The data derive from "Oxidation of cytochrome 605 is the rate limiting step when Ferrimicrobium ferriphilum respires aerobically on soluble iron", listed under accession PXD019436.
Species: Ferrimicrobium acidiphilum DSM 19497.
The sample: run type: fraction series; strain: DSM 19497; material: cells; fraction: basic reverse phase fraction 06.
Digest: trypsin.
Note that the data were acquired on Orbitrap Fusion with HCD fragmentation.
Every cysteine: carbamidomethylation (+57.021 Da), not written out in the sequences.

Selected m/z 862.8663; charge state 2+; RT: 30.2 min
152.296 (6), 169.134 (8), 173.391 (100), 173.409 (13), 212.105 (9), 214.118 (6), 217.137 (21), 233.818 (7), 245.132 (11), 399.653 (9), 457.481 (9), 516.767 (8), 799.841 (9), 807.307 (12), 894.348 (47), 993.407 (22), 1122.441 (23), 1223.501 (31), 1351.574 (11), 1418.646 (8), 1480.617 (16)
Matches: {"LMEGATEVSCSEFGHA": "90%"}
Chemical formula: C71H109N19O27S2
Bond coverage: 7 of 15
Taxon: Ferrimicrobium acidiphilum
Observed mass: 1723.718 Da
Cleavage: one end was not made by the enzyme
Order taken from the database: L1-M2, G4-A5, C10-A16
Assignments:
ion	m/z
a2	217.137
b2	245.132
y7	807.307
y8	894.348
y9	993.407
y10	1122.441
y11	1223.501
y13	1351.574
y14	1480.617